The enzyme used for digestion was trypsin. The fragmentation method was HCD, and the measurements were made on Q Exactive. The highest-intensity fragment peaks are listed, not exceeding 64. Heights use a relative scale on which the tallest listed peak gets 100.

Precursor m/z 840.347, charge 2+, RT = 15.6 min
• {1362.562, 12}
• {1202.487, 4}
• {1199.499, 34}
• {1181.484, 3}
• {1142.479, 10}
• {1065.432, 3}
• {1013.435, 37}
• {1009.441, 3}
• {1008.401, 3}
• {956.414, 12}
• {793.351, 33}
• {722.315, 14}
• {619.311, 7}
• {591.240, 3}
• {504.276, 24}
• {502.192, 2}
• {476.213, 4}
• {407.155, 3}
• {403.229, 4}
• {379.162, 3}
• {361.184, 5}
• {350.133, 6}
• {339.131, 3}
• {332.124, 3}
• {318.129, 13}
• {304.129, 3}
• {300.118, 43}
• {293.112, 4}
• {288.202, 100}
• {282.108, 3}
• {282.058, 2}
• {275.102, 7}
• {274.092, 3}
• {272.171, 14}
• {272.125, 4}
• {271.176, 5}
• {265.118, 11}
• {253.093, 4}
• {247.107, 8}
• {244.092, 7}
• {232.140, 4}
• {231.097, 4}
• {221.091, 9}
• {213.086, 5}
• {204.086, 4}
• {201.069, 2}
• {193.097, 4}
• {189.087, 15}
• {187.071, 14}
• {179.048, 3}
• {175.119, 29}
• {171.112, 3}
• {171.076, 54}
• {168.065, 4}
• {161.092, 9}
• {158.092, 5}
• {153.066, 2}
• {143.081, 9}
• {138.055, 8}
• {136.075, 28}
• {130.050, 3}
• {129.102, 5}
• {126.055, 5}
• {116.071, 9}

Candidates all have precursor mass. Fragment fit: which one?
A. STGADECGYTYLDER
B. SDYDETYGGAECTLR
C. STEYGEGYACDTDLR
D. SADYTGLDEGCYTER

C: STEYGEGYACDTDLR. For the b and y ions, the match counts are 2 for A, 2 for B, 13 for C and 2 for D.

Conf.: confident
Assignments:
175.12 → y1
288.20 → y2
403.23 → y3
504.28 → y4
722.32 → y6
793.35 → y7
956.41 → y8
1013.44 → y9
1142.48 → y10
1199.50 → y11
1362.56 → y12
189.09 → b2
318.13 → b3
158.09 → y1-NH3
271.18 → y2-NH3
1181.48 → y11-H2O
171.08 → b2-H2O
300.12 → b3-H2O
161.09 → a2
187.07 → int. GE
193.10 → int. YG-CO
213.09 → int. TE-H2O
221.09 → int. YG
231.10 → int. TE
244.09 → int. GEG
265.12 → int. EY-CO
275.10 → int. EY-H2O
293.11 → int. EY
332.12 → int. EYG-H2O
350.13 → int. EYG
407.16 → int. YGEG
136.08 → immonium Y